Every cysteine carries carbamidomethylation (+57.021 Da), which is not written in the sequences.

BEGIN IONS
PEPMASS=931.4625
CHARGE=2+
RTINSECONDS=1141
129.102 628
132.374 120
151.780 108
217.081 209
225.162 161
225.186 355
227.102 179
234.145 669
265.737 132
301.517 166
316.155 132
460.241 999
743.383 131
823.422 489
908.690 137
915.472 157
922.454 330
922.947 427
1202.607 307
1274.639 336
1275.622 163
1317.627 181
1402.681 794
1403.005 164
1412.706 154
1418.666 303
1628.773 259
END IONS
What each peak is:
234.15	y2 +SK
460.24	y4 +PE
1202.61	y10
1317.63	y11 +D
1418.67	y12 +T
823.42	y14²⁺ +VK
217.08	b2 +TD
316.16	b3 +V
1274.64	b11
1402.68	b12 +Q
1628.77	b14 +PE
129.10	y1-H2O
922.45	precursor-H2O²⁺
922.95	precursor-NH3²⁺
227.10	internal PE
Sequence: TDVKTDVRTEEQPESK, 99%
Modified residues: none
Monoisotopic mass: 1860.9065 Da
Mass error: +2.1 ppm
Intensity explained: 76%
Cleavages seen: 8 of 15
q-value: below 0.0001
Neutral mass: 1860.910 Da

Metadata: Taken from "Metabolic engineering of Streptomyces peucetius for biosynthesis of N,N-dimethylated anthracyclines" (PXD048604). This sample is of Streptomyces peucetius subsp. caesius origin. Cleavage enzyme: trypsin. Spectra were recorded on Q Exactive HF using HCD fragmentation.